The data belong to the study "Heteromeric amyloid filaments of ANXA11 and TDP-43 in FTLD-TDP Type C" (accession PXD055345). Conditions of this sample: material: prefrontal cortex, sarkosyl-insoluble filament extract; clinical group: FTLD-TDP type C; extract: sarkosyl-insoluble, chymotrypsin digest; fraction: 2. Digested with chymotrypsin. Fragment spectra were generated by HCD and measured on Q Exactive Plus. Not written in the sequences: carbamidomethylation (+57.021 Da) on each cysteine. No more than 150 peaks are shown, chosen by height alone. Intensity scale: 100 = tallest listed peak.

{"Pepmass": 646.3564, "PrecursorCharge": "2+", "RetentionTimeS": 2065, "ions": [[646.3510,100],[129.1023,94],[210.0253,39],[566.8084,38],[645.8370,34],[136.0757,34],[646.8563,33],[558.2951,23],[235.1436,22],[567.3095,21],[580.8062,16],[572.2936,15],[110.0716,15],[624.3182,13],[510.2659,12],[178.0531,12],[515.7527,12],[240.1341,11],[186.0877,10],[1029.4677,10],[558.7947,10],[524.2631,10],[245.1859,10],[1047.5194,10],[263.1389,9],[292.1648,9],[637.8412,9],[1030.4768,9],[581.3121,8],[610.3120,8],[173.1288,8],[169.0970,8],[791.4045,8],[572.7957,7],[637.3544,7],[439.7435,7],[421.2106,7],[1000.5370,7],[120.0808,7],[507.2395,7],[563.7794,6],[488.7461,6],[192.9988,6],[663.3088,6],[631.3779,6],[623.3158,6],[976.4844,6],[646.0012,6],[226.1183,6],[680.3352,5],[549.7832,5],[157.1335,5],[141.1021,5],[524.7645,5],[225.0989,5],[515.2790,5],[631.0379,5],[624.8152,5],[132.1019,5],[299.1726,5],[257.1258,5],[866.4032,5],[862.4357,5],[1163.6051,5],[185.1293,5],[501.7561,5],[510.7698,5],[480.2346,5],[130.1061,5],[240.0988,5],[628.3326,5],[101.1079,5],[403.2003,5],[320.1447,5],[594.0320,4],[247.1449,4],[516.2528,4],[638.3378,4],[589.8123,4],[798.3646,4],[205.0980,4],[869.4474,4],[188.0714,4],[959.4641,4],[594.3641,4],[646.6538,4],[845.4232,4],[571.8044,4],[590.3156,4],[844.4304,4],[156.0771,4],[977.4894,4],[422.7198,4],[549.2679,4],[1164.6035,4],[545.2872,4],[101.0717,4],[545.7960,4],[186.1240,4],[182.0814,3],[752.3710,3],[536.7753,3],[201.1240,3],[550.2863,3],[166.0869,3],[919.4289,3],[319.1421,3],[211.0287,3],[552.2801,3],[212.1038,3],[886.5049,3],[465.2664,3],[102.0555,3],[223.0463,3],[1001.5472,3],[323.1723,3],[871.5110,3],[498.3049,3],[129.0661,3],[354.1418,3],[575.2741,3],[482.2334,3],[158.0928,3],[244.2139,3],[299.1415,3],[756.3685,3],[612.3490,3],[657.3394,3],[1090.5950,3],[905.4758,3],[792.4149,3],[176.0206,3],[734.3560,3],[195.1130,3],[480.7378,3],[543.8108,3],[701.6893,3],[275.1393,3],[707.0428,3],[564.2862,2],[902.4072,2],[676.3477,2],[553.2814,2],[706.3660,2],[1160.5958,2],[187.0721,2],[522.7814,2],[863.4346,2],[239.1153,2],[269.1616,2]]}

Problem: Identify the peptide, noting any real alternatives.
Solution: KYEQNKANALL
Reliability: confident, 99%

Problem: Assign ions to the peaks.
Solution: Imm-Q (101.0717) | a1 (101.1079) | Imm-E (102.0555) | y1 (132.1019) | Imm-Y (136.0757) | y2 (245.1859) | internal ANA (257.1258) | b2-NH3 (275.1393) | b2 (292.1648) | internal NAL (299.1726) | b3-H2O (403.2003) | b3 (421.2106) | b7-H2O++ (422.7198) | b8-NH3++ (480.2346) | b8-NH3++ iso1 (480.7378) | b8++ (488.7461) | b9-NH3++ (515.7527) | b9-NH3++ iso1 (516.2528) | b9++ (524.2631) | b9++ iso1 (524.7645) | b4 (549.2679) | b10-H2O++ (571.8044) | b10-NH3++ (572.2936) | b10-NH3++ iso1 (572.7957) | b10++ (580.8062) | b10++ iso1 (581.3121) | p-H2O++ (637.3544) | p-NH3++ (637.8412) | p-NH3++ iso1 (638.3378) | p++ (646.3510) | p++ iso1 (646.8563) | b5 (663.3088) | b6 (791.4045) | b6 iso1 (792.4149) | b7-H2O (844.4304) | b7-NH3 (845.4232) | b7 (862.4357) | b7 iso1 (863.4346) | b8-NH3 (959.4641) | b8 (976.4844) | b8 iso1 (977.4894) | y9 (1000.5370) | y9 iso1 (1001.5472) | b9 (1047.5194) | b10 (1160.5958) | y10 (1163.6051) | y10 iso1 (1164.6035)

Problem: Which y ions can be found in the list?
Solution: y1, y2, y9 and y10.

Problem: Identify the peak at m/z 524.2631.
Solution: The ion b9++ accounts for m/z 524.2631: the first 9 residues (KYEQNKANA), charge 2+.